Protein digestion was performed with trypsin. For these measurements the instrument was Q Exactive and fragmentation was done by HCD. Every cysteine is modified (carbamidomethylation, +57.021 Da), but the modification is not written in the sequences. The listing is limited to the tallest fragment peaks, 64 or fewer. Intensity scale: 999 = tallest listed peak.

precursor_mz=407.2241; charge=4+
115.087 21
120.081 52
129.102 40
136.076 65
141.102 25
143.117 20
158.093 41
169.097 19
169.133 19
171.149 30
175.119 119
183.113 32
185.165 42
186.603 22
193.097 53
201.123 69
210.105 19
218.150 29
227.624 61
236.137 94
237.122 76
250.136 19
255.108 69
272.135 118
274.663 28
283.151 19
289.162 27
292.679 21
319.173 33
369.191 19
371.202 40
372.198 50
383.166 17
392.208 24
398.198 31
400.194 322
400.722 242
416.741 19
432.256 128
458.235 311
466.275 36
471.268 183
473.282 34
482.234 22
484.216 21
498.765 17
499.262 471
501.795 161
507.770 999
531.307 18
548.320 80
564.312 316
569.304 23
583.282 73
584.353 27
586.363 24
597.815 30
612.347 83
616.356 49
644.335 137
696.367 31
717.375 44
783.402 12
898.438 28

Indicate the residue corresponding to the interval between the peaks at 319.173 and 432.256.
Gap: 113.083 | Match: leucine or isoleucine (L/I) | Residue mass: 113.084

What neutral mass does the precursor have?
First m/z − 1.00728, then × 4: 1624.867 Da.

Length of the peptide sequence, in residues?
Residue count: 14.

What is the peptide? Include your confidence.
DRQVLVDRPDLSGR
Match confidence: 99%

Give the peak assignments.
| m/z | ion |
|---|---|
| 158.09 | y1-NH3 |
| 175.12 | y1 |
| 183.11 | int(LS-H2O) |
| 201.12 | int(LS) |
| 250.14 | b4++ |
| 255.11 | b2-NH3 |
| 272.14 | b2 |
| 319.17 | y3 |
| 371.20 | int(VDR) |
| 372.20 | a3 |
| 383.17 | b3-NH3 |
| 392.21 | y7-NH3++ |
| 400.19 | b3 |
| 400.72 | y7++ |
| 432.26 | y4 |
| 458.24 | y8++ |
| 471.27 | a4 |
| 482.23 | b4-NH3 |
| 484.22 | int(DRPD) |
| 498.77 | y9-H2O++ |
| 499.26 | b4 |
| 507.77 | y9++ |
| 564.31 | y10++ |
| 584.35 | a5 |
| 597.82 | b10++ |
| 612.35 | b5 |
| 644.34 | y6 |
| 717.38 | b13-H2O++ |
| 898.44 | y8-NH3 |

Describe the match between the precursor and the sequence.
The m/z calculates to 407.2234, so the error is +1.7 ppm.

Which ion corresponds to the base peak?
At m/z 507.770: y9++, corresponding to the last 9 residues (VDRPDLSGR), charge 2+.